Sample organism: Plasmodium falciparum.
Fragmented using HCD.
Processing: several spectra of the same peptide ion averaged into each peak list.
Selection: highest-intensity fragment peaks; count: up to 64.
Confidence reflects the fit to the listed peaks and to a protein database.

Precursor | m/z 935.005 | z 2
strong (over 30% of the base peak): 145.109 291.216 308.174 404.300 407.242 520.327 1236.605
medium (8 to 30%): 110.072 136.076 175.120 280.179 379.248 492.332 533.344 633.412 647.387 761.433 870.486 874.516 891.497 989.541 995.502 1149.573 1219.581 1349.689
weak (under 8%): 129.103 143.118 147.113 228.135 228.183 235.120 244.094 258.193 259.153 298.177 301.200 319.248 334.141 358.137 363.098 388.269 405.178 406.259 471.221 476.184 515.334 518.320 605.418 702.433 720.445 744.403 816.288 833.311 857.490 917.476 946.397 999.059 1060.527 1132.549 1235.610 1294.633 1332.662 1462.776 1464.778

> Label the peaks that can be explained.
136.076 → Y immonium
145.109 → tag ion
228.135 → int(IN)
244.094 → int(NE)
280.179 → a1
291.216 → y1
308.174 → b1
358.137 → int(NNE)
363.098 → int(SC(cam)D)
379.248 → a2
404.300 → y2
407.242 → b2
471.221 → int(INNE)
476.184 → int(ISC(cam)D)
492.332 → a3
515.334 → y3-H2O
520.327 → b3
533.344 → y3
605.418 → a4
633.412 → b4
647.387 → y4
702.433 → b5-H2O
720.445 → b5
744.403 → y5-NH3
761.433 → y5
857.490 → y6-NH3
874.516 → y6
989.541 → y7
995.502 → b7
1132.549 → y8-NH3
1149.573 → y8
1219.581 → y9-NH3
1236.605 → y9
1332.662 → y10-NH3
1349.689 → y10
1462.776 → y11

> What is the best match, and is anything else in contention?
{"(itraq4)-YVLISC(cam)DINNEIK(itraq4)": 0.99}